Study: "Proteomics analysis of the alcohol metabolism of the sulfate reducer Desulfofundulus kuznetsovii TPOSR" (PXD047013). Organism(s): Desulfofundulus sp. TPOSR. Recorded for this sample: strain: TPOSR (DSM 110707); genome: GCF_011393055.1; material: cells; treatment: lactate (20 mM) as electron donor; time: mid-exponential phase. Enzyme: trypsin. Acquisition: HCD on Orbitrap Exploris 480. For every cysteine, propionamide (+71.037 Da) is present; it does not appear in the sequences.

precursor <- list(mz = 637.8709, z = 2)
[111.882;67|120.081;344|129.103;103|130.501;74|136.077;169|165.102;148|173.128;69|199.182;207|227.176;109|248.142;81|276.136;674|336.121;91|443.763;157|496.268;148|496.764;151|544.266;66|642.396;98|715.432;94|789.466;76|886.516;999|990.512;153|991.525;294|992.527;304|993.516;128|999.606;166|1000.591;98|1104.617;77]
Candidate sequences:
- FQIPFGLPISR (90%)
Formula: C62H95N15O14; Mass error: +7.0 ppm; Share of listed intensity explained: 50%; Bond coverage: 4 of 10; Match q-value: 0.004; Observed mass: 1273.727 Da; Specificity: one end was not made by the enzyme; Residues the ladder does not order: F1-Q2, G6-R11
Ions assigned: imm. F = 120.081, a2+ = 248.142, b2+ = 276.136, y8++ = 443.763, y6+ = 642.396, y7+ = 789.466, y8+ = 886.516, y9+ = 999.606